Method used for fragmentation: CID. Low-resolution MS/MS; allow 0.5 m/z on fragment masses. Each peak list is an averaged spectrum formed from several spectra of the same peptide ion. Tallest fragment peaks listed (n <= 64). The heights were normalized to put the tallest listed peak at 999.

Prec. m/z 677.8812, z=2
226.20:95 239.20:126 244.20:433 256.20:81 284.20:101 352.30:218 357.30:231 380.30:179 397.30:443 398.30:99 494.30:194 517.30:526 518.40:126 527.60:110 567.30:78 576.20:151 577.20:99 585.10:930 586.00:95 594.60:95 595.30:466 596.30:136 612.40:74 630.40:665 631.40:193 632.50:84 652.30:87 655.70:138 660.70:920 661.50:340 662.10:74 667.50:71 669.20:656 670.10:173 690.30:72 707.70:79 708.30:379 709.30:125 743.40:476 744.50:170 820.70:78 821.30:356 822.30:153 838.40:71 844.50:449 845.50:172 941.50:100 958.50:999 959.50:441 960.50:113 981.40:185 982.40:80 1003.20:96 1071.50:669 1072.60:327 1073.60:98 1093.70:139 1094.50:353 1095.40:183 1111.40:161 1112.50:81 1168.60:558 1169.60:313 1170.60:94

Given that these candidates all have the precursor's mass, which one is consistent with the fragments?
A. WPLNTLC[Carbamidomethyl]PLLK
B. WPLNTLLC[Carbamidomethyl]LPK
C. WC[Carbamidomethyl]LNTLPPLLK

B fits best.

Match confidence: 0.99
Peak assignments: y2-H2O 226.20; y2 244.20; a2 256.20; b2 284.20; y3 357.30; b3 397.30; b3+i 398.30; b4-NH3 494.30; y4 517.30; y4+i 518.40; y10(2+) 585.10; b5-NH3 595.30; b5-NH3+i 596.30; y5 630.40; y5+i 631.40; parent-H2O(2+) 669.20; y6 743.40; y6+i 744.50; b7 838.40; y7 844.50; y7+i 845.50; y8-NH3 941.50; y8 958.50; y8+i 959.50; b8-NH3 981.40; b8-NH3+i 982.40; y9 1071.50; y9+i 1072.60; y10 1168.60; y10+i 1169.60